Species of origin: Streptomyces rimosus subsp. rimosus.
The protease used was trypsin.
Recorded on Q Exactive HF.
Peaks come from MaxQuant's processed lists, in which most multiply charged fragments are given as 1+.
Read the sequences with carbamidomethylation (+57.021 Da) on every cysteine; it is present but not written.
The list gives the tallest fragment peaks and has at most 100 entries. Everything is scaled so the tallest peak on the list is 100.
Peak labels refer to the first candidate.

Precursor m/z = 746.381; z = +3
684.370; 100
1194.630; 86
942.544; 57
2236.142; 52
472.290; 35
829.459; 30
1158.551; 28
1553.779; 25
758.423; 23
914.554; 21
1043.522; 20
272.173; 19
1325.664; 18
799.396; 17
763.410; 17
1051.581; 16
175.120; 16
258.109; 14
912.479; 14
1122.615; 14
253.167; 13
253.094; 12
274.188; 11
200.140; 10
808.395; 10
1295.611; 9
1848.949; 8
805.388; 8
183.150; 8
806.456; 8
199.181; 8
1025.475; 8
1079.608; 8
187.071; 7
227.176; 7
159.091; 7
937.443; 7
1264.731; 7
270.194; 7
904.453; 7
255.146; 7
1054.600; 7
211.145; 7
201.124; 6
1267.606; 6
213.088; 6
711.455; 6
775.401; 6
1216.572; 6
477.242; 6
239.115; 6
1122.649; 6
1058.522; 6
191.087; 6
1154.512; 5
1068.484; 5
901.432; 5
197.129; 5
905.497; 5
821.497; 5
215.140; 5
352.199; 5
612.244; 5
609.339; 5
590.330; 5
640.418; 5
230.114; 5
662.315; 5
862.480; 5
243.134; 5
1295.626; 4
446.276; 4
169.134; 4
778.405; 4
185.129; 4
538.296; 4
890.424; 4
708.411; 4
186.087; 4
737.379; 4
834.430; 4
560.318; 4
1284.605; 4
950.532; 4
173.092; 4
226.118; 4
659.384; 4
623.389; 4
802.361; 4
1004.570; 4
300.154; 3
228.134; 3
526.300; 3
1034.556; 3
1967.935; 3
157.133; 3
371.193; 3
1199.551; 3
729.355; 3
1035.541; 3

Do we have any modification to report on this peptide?
No, none.

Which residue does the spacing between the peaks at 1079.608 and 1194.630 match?
The match is aspartate (D): gap 115.022, residue mass 115.027.

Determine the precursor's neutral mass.
2236.121 Da [(m/z − 1.00728) × 3].

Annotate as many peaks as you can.
175.120 y1 +R, 272.173 y2 +P, 472.290 y4 +SI, 684.370 y6 +PD, 799.396 y7 +D, 912.479 y8 +L, 1043.522 y9 +M, 1158.551 y10 +D, 1295.611 y11 +H, 270.194 b2 +LR, 758.423 b6, 829.459 b7 +A, 942.544 b8 +L, 1079.608 b9 +H, 1194.630 b10 +D, 1325.664 b11 +M, 1553.779 b13 +LD, 255.146 y2-NH3, 228.134 y4-NH3 2+, 253.167 b2-NH3, 914.554 a8, 157.133 AL-CO internal, 183.150 PL-CO internal, 185.129 AL internal, 187.071 DA internal, 201.124 SI internal, 211.145 PL internal, 213.088 DP internal, 253.094 HD internal, 300.154 DAL internal

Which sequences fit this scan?
1. LRPLYDALHDMLDPDSIPR (prob. 99%)

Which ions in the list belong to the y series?
y1, y2, y4, y6, y7, y8, y9, y10 and y11.

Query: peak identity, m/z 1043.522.
Peak m/z 1043.522 -> y9: the last 9 residues (MLDPDSIPR), charge 1+.

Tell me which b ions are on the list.
b2, b6, b7, b8, b9, b10, b11 and b13.

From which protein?
PhoH-like protein (ybeZ2, A0ABY3Z6W7), residues 201 to 219.